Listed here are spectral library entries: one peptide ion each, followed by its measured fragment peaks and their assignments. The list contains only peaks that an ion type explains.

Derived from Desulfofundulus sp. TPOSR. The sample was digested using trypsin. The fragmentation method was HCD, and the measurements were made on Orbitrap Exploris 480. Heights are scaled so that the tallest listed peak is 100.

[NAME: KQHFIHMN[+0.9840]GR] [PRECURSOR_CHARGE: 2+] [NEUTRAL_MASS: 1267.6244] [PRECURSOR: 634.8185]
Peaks
1. 110.07:64 <immonium H>
2. 175.12:40 <y1>
3. 232.14:100 <y2>
4. 478.21:37 <y4>
5. 506.75:90 <y8^2+>
6. 562.26:57 <y9-17^2+>
7. 615.27:37 <y5>
8. 728.35:62 <y6>
9. 875.43:76 <y7>
10. 1012.48:71 <y8>
11. 1037.48:27 <b8>
Match confidence: 0.90

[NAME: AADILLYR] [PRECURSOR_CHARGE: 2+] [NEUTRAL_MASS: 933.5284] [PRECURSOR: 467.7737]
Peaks
1. 112.09:3 <immonium R-17>
2. 115.09:49 <a2>
3. 136.08:21 <immonium Y>
4. 143.08:41 <b2>
5. 175.12:20 <y1>
6. 199.18:8 <internal IL-28>
7. 201.12:20 <internal DI-28>
8. 227.18:5 <internal IL>
9. 229.12:5 <internal DI>
10. 258.11:56 <b3>
11. 321.16:9 <y2-17>
12. 338.18:16 <y2>
13. 342.20:5 <internal DIL>
14. 343.20:11 <a4>
15. 371.19:8 <b4>
16. 451.27:47 <y3>
17. 564.35:100 <y4>
18. 677.44:40 <y5>
19. 792.46:91 <y6>
20. 863.50:15 <y7>
Match confidence: 0.99

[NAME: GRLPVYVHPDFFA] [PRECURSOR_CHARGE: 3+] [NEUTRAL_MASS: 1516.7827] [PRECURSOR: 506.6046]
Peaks
1. 110.07:22 <immonium H>
2. 120.08:100 <immonium F>
3. 136.08:3 <immonium Y>
4. 213.09:16 <internal PD>
5. 237.13:3 <y2>
6. 327.22:3 <b3>
7. 350.15:3 <internal HPD>
8. 360.16:8 <internal PDF>
9. 461.77:22 <b8^2+>
10. 510.29:3 <b9^2+>
11. 567.81:81 <b10^2+>
12. 641.34:32 <b11^2+>
13. 686.40:6 <b6>
14. 785.47:25 <b7>
15. 922.53:33 <b8>
Match confidence: 0.99

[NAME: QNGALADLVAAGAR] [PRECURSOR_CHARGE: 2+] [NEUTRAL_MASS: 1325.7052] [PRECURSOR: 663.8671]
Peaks
1. 101.07:25 <a1>
2. 175.12:35 <y1>
3. 226.08:31 <b2-17>
4. 243.11:72 <b2>
5. 283.11:22 <b3-17>
6. 354.14:41 <b4-17>
7. 445.26:29 <y5>
8. 654.86:100 <parent-18^2+>
9. 657.41:30 <y7>
10. 772.44:67 <y8>
11. 843.48:86 <y9>
12. 956.55:59 <y10>
Match confidence: 0.90

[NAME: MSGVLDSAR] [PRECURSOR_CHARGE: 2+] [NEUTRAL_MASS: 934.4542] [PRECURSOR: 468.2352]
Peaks
1. 104.05:71 <immonium M>
2. 175.12:14 <y1>
3. 191.09:28 <a2>
4. 201.07:5 <b2-18>
5. 219.08:25 <b2>
6. 244.13:5 <internal SGV>
7. 258.09:17 <b3-18>
8. 276.10:18 <b3>
9. 333.19:28 <y3>
10. 448.21:27 <y4>
11. 544.27:4 <y5-17>
12. 561.30:72 <y5>
13. 660.37:12 <y6>
14. 717.39:83 <y7>
15. 786.42:8 <y8-18>
16. 804.42:100 <y8>
Match confidence: 0.99